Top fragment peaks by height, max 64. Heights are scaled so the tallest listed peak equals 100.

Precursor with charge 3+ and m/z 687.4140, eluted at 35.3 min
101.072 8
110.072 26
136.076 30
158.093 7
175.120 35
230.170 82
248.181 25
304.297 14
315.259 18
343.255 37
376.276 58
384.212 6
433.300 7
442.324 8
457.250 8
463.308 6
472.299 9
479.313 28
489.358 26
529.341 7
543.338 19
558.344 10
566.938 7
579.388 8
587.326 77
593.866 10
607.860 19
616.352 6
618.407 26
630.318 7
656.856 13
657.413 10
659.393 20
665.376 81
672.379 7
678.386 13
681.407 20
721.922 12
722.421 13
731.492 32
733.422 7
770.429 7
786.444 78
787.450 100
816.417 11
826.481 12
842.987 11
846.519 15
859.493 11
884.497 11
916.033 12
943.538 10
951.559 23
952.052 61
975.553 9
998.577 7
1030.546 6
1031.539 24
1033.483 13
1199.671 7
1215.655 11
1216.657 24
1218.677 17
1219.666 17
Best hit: (tmt)-LK(tmt)QEQEDLELK(tmt)
Match probability: 99%
Competing matches: none
Modifications: a TMT 6/10/11-plex tag on the N-terminus, a TMT 6/10/11-plex tag on K2 and a TMT 6/10/11-plex tag on K11; Molecular formula: C83[13C]12H161N18[15N]3O28; Calculated monoisotopic mass: 2059.2134 Da; Precursor mass error: +3.3 ppm; Protein: Golgin subfamily A member 4 (Golga4, Q5U4E6); Position in protein: 2011-2021; Taxon: Rattus norvegicus; Measured neutral mass: 2059.220 Da
Peaks accounted for:
y1	376.276
y2	489.358
y3	618.407
y4	731.492
y5	846.519
y6	975.553
y10^2	859.493
b1	343.255
b4^2	479.313
b5^2	543.338
b6^2	607.860
b7^2	665.376
b8^2	721.922
b9^2	786.444
b10^2	842.987
y8-NH3	1215.655
b7-NH3^2	656.856
a1	315.259
p-H2O^3	681.407
immonium Q	101.072
tag ion	230.170
b8^2 13C	722.421

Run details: This sample is of Rattus norvegicus origin. Sample conditions: material: adenohypophysis; multiplexed conditions: negative control and GnRH (gonadorelin) treated. The protease used was trypsin. Acquisition: HCD on Q Exactive HF.